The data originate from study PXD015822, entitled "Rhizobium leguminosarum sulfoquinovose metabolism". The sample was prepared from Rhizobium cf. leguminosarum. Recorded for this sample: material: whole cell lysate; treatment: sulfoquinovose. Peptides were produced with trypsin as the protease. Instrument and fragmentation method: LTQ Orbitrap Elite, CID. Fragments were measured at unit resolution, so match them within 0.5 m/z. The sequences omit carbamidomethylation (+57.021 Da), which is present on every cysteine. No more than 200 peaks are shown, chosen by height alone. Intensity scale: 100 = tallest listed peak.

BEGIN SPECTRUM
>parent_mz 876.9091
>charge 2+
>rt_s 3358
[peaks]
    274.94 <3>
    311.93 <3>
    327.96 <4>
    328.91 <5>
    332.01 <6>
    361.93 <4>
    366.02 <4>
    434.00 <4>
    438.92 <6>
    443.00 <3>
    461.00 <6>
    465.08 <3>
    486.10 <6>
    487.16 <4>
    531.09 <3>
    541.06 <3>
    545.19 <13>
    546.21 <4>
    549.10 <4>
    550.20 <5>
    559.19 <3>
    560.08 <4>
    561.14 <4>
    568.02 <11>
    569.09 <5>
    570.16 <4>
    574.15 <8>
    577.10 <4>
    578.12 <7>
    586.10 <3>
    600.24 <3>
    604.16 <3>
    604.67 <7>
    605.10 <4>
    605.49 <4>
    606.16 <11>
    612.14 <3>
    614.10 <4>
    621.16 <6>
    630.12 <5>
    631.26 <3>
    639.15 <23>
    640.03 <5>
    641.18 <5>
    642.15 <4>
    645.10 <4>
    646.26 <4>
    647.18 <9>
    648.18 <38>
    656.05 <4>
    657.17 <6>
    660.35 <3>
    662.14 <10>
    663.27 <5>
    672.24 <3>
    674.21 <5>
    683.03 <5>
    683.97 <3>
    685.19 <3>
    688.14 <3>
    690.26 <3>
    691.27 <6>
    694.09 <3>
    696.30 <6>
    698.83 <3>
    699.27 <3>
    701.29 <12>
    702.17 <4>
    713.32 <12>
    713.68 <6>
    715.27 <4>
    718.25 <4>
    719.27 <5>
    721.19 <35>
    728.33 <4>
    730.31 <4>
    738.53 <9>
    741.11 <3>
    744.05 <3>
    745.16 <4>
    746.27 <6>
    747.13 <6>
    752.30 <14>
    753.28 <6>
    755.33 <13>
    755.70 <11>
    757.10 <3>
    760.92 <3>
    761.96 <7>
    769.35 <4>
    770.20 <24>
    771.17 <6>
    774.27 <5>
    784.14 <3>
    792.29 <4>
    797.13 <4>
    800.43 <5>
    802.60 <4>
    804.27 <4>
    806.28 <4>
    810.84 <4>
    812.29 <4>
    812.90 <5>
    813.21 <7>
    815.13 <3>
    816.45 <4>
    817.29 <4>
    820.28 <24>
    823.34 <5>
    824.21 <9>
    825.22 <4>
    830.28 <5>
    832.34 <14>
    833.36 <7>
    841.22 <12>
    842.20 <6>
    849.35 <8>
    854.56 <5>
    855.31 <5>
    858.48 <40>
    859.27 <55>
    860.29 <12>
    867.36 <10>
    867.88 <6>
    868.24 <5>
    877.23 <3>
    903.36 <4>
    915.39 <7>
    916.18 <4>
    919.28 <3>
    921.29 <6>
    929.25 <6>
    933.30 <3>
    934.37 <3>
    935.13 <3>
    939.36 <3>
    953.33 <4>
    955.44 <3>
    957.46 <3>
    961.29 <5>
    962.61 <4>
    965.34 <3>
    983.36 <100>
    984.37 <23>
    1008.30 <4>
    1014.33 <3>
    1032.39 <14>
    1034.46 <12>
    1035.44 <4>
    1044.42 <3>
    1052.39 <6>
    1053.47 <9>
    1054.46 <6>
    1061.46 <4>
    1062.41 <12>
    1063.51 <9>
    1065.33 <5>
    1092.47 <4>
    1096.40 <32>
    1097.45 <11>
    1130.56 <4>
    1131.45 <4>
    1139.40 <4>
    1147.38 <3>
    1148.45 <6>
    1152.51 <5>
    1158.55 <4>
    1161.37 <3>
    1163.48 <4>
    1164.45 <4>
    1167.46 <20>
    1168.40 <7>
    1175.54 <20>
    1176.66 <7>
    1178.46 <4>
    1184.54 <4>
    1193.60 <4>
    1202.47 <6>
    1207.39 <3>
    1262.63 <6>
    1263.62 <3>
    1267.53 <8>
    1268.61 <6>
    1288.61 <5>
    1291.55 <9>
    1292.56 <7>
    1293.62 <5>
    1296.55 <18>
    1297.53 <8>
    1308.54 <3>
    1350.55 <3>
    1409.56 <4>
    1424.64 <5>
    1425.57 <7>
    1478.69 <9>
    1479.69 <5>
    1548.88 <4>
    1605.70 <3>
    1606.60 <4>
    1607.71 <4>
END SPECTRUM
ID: EAGAQEAIYVDGDGMVK
Est. probability: 99%
Other possibilities: none
PTMs: none; Elemental formula: C74H117N19O28S; Monoisotopic mass: 1751.8036 Da; Share of listed intensity explained: 29%; Bonds covered: 9 of 16; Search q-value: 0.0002; Measured neutral mass: 1751.804 Da; Residues the ladder does not order: E1-A4, D13-K17
Ions assigned: 549.10 (y5), 568.02 (b6-H2O), 586.10 (b6), 606.16 (y6), 639.15 (b7-H2O), 640.03 (b7-H2O isotope), 657.17 (b7), 721.19 (y7), 752.30 (b8-H2O), 770.20 (b8), 771.17 (b8 isotope), 820.28 (y8), 933.30 (b9), 965.34 (y9-H2O), 983.36 (y9), 984.37 (y9 isotope), 1032.39 (b10), 1096.40 (y10), 1097.45 (y10 isotope), 1147.38 (b11), 1167.46 (y11), 1168.40 (y11 isotope), 1296.55 (y12), 1297.53 (y12 isotope), 1424.64 (y13), 1605.70 (y16-H2O)